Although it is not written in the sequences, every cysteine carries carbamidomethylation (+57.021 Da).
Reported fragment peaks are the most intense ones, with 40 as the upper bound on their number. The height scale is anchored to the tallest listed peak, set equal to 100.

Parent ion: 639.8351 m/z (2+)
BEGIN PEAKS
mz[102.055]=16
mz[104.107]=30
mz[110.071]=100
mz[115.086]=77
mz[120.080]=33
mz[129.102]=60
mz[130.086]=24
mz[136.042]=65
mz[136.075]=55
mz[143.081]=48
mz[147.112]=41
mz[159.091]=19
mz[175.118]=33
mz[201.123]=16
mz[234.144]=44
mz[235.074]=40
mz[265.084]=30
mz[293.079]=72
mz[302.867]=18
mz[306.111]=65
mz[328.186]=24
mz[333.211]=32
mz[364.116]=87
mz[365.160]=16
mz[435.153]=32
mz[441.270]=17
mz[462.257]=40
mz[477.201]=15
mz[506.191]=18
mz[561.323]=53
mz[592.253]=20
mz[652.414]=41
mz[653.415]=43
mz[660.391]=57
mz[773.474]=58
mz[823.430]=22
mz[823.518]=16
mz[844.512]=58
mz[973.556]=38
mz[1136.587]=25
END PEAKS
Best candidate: AAM(diox)EALVVEVSK, probability 0.90
Modified residues: dioxidation on M3
Calculated monoisotopic mass: 1277.6537 Da
Share of listed intensity explained: 67%
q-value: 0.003
Source protein: ATP-dependent RNA helicase A (Dhx9, O70133)
Protein positions: 1106-1117
Species: Mus musculus
Matched peaks:
ion	m/z
int(AM(diox)E)	364.116
a2	115.086
int(M(diox)E)	293.079
b3	306.111
y1-H2O	129.102
y8	844.512
y7	773.474
y6	660.391
y5	561.323
b2	143.081
y2	234.144
y1	147.112
y4	462.257
int(AM(diox))	235.074
y9	973.556
y3	333.211
b4	435.153
int(M(diox)E-CO)	265.084
y10	1136.587
int(VVE)	328.186
y1-NH3	130.086
b5	506.191
int(LVVE)	441.270
E immonium	102.055
int(M(diox)EAL)	477.201

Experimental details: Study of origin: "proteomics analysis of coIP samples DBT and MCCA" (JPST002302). Sample origin: Mus musculus. The peptides result from digestion with trypsin. Instrument = Q Exactive; fragmentation = HCD.